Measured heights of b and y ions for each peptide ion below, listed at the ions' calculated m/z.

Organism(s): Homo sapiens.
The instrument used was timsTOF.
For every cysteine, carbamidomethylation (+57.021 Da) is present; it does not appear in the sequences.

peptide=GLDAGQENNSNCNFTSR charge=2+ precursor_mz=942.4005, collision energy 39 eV
357.177 -> 0.619 "b4"
510.267 -> 0.271 "y4"
542.257 -> 0.737 "b6"
624.310 -> 1.000 "y5"
671.299 -> 0.534 "b7"
784.341 -> 0.331 "y6"
785.342 -> 0.619 "b8"
898.384 -> 0.475 "y7"
899.385 -> 0.602 "b9"
985.416 -> 0.441 "y8"
986.417 -> 0.271 "b10"
1099.458 -> 0.424 "y9"
1100.460 -> 0.356 "b11"
1213.501 -> 0.796 "y10"
1260.491 -> 0.229 "b12"
1342.544 -> 0.458 "y11"

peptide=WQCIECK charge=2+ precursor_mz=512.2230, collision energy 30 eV
307.143 -> 0.451 "y2"
315.145 -> 0.244 "b2"
436.186 -> 0.281 "y3"
475.176 -> 0.103 "b3"
549.270 -> 0.194 "y4"
709.301 -> 1.000 "y5"
717.302 -> 0.149 "b5"
837.359 -> 0.279 "y6"
877.333 -> 0.119 "b6"

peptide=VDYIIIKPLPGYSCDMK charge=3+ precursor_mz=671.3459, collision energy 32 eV
378.166 -> 0.729 "b3"
479.194 -> 0.559 "y8(2+)"
491.250 -> 0.378 "b4"
584.262 -> 0.633 "y10(2+)"
604.334 -> 0.612 "b5"
648.310 -> 1.000 "y11(2+)"
704.852 -> 0.755 "y12(2+)"
761.394 -> 0.218 "y13(2+)"
817.936 -> 0.420 "y14(2+)"
899.468 -> 0.346 "y15(2+)"
956.981 -> 0.542 "y16(2+)"
957.380 -> 0.458 "y8"
1070.464 -> 0.287 "y9"
1167.517 -> 0.330 "y10"

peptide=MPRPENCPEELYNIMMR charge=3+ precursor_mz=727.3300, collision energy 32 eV
306.159 -> 0.303 "y2"
385.202 -> 0.472 "b3"
414.199 -> 0.871 "y6(2+)"
437.200 -> 0.618 "y3"
443.189 -> 1.000 "b7(2+)"
470.741 -> 0.635 "y7(2+)"
482.254 -> 0.781 "b4"
550.284 -> 0.421 "y4"
556.237 -> 0.753 "b9(2+)"
611.297 -> 0.433 "b5"
620.758 -> 0.596 "b10(2+)"
648.310 -> 0.562 "y10(2+)"
664.327 -> 0.904 "y5"
677.300 -> 0.916 "b11(2+)"
725.340 -> 0.365 "b6"
728.325 -> 0.832 "y11(2+)"
758.832 -> 0.540 "b12(2+)"
815.853 -> 0.562 "b13(2+)"
827.390 -> 0.876 "y6"
885.371 -> 0.983 "b7"
898.394 -> 0.354 "y14(2+)"
937.915 -> 0.180 "b15(2+)"
940.474 -> 0.348 "y7"
976.445 -> 0.540 "y15(2+)"
1024.971 -> 0.612 "y16(2+)"
1069.517 -> 0.236 "y8"
1111.466 -> 0.236 "b9"
1198.559 -> 0.399 "y9"
1240.509 -> 0.292 "b10"
1295.612 -> 0.202 "y10"
1353.593 -> 0.326 "b11"

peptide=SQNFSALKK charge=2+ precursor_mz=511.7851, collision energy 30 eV
216.098 -> 0.332 "b2"
275.208 -> 0.498 "y2"
330.141 -> 0.312 "b3"
388.292 -> 0.724 "y3"
459.329 -> 0.558 "y4"
477.209 -> 0.337 "b4"
546.361 -> 0.312 "y5"
635.278 -> 0.498 "b6"
693.429 -> 0.533 "y6"
748.362 -> 0.699 "b7"
807.472 -> 1.000 "y7"

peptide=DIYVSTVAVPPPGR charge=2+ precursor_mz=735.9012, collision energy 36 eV
392.182 -> 0.811 "b3"
523.299 -> 0.784 "y5"
622.367 -> 0.504 "y6"
693.404 -> 0.478 "y7"
778.398 -> 0.514 "b7"
792.473 -> 0.478 "y8"
849.435 -> 1.000 "b8"
948.504 -> 0.297 "b9"

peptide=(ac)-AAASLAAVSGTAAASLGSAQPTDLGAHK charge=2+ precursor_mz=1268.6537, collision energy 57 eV
343.161 -> 0.778 "b4"
412.230 -> 1.000 "y4"
456.245 -> 0.803 "b5"
525.314 -> 0.607 "y5"
598.320 -> 0.752 "b7"
697.388 -> 0.701 "b8"
784.420 -> 0.598 "b9"
942.489 -> 0.940 "b11"
966.500 -> 0.359 "y9"
1037.537 -> 0.607 "y10"
1084.563 -> 0.769 "b13"
1155.600 -> 0.359 "b14"
1181.591 -> 0.641 "y12"
1242.632 -> 0.444 "b15"
1294.675 -> 0.231 "y13"
1381.707 -> 0.385 "y14"
1452.744 -> 0.316 "y15"
1594.818 -> 0.453 "y17"

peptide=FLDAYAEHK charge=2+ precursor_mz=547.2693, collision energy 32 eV
261.160 -> 0.130 "b2"
284.172 -> 0.280 "y2"
376.187 -> 0.152 "b3"
413.214 -> 0.188 "y3"
484.251 -> 0.042 "y4"
610.287 -> 0.112 "b5"
647.315 -> 0.590 "y5"
718.352 -> 0.197 "y6"
833.379 -> 1.000 "y7"
946.463 -> 0.202 "y8"
947.426 -> 0.087 "b8"

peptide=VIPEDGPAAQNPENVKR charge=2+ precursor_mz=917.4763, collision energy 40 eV
402.282 -> 0.656 "y3"
554.282 -> 0.411 "b5"
742.421 -> 1.000 "y6"
850.430 -> 0.611 "b9"
856.464 -> 0.489 "y7"
978.489 -> 0.400 "b10"
1055.559 -> 0.478 "y9"
1126.596 -> 0.400 "y10"
1280.671 -> 0.678 "y12"
1621.793 -> 0.589 "y15"